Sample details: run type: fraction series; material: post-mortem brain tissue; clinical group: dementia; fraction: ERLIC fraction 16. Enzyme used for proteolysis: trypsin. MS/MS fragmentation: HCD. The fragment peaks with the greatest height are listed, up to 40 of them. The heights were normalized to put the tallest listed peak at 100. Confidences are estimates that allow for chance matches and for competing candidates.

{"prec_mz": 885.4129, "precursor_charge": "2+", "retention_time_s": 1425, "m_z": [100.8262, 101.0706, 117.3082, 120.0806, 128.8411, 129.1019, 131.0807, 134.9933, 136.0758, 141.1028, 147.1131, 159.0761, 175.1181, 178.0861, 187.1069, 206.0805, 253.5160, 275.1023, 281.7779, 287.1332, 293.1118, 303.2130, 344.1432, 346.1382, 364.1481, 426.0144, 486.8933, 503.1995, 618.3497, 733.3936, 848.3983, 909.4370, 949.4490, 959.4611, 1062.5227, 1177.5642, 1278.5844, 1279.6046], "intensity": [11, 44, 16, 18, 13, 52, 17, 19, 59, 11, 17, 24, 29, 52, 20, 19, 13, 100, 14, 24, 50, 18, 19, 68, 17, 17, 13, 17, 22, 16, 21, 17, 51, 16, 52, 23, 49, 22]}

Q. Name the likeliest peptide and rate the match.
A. [Acetyl]-YSAQTDITDDSLDRK
Confidence: 99%

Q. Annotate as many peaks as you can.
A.
y1: 147.1131
y2: 303.2130
y5: 618.3497
y6: 733.3936
y7: 848.3983
y8: 949.4490
y9: 1062.5227
y10: 1177.5642
b1: 206.0805
b2: 293.1118
b3: 364.1481
y1-H2O: 129.1019
b2-H2O: 275.1023
b3-H2O: 346.1382
a1: 178.0861
int SA-CO: 131.0807
int SA: 159.0761
int SAQ: 287.1332
imm(Q): 101.0706
imm(Y): 136.0758

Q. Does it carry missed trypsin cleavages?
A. Uncut after R14; total 1.

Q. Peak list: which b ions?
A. b1, b2 and b3.